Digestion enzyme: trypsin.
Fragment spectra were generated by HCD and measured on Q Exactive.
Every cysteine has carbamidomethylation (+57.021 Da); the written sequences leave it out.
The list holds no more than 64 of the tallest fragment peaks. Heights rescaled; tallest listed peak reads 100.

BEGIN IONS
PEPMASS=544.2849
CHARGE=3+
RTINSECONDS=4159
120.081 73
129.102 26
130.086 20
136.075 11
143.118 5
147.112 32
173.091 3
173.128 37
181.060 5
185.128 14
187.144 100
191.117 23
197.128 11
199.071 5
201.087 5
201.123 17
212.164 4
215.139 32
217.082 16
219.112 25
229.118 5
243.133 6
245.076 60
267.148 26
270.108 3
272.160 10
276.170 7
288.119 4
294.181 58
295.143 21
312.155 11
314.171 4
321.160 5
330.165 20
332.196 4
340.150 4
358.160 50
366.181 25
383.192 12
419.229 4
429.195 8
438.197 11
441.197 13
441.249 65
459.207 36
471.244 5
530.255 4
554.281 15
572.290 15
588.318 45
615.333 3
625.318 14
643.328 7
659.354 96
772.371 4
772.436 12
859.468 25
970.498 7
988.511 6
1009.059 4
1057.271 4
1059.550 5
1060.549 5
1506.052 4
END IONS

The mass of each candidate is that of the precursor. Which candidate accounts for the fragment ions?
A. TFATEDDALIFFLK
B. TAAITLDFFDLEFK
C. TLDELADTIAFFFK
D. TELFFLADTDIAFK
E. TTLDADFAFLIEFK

Option C. The b and y ion matches total 1 for A, 3 for B, 13 for C, 2 for D and 2 for E.

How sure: 99%
Peak identities:
* 120.081 = Imm-F
* 129.102 = y(1)-H2O
* 130.086 = y(1)-NH3
* 147.112 = y(1)
* 185.128 = int(LA)
* 187.144 = a(2)
* 191.117 = int(AF-CO)
* 197.128 = b(2)-H2O
* 199.071 = int(DT-H2O)
* 201.123 = int(LD-CO)
* 215.139 = b(2)
* 217.082 = int(DT)
* 219.112 = int(AF)
* 229.118 = int(LD)
* 243.133 = int(EL)
* 245.076 = int(DE)
* 267.148 = int(FF-CO)
* 270.108 = int(ADT-H2O)
* 276.170 = y(2)-H2O
* 288.119 = int(ADT)
* 294.181 = y(2)
* 295.143 = int(FF)
* 312.155 = b(3)-H2O
* 314.171 = int(ELA)
* 330.165 = b(3)
* 332.196 = int(IAF)
* 340.150 = int(LDE-H2O)
* 358.160 = int(LDE)
* 366.181 = int(AFF)
* 429.195 = int(DELA)
* 441.197 = b(4)-H2O
* 441.249 = y(3)
* 459.207 = b(4)
* 471.244 = int(LDEL)
* 554.281 = b(5)-H2O
* 572.290 = b(5)
* 588.318 = y(4)
* 615.333 = a(6)
* 625.318 = b(6)-H2O
* 643.328 = b(6)
* 659.354 = y(5)
* 772.436 = y(6)
* 970.498 = y(8)-H2O
* 988.511 = y(8)
* 1059.550 = y(9)
* 1060.549 = y(9)+i